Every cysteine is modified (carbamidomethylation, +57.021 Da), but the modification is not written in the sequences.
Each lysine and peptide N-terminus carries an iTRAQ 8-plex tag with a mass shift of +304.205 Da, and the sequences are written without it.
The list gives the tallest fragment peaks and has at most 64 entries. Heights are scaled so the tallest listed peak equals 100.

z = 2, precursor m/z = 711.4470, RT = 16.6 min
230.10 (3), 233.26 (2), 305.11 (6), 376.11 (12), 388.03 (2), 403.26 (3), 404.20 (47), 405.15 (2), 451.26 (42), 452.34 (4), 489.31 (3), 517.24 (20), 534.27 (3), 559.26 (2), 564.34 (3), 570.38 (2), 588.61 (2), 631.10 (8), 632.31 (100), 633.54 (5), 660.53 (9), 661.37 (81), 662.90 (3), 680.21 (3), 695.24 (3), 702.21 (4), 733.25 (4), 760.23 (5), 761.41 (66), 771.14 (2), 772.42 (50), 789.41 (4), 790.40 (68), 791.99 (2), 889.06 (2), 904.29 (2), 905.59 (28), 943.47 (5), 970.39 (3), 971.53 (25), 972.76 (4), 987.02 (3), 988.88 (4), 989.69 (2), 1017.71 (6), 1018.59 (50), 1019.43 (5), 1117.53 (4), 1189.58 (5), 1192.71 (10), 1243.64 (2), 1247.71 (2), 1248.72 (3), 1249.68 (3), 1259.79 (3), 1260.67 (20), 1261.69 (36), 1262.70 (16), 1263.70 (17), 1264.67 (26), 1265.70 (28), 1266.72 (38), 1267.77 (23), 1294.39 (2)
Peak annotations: b3 (632.31), y3 (661.37), y4 (790.40), b4 (761.41), y6 (1018.59), b1 (404.20), y1 (451.26), y5 (905.59), b6 (971.53), b2 (517.24), a1 (376.11), y6 isotope (1019.43), a6 (943.47), y1 isotope (452.34), y2 (564.34), a2 (489.31), b1 isotope (405.15)
Call: VIDEPIK (confidence 0.99)
Modified residues: only the fixed ones
Calculated monoisotopic mass: 1420.8751 Da
Precursor mass error: +3.1 ppm
Matched intensity: 59%
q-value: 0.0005
Source protein: Fatty acid synthase subunit beta (FAS1, P07149)
Position in protein: 1065-1071
Organism: Saccharomyces cerevisiae
Order not shown by the fragments: none

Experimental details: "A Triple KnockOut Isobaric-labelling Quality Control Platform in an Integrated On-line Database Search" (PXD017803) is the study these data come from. Organism of origin: Saccharomyces cerevisiae. Proteolysis: trypsin. Fragmentation mode: CID. Fragments were measured at unit resolution, so match them within 0.5 m/z.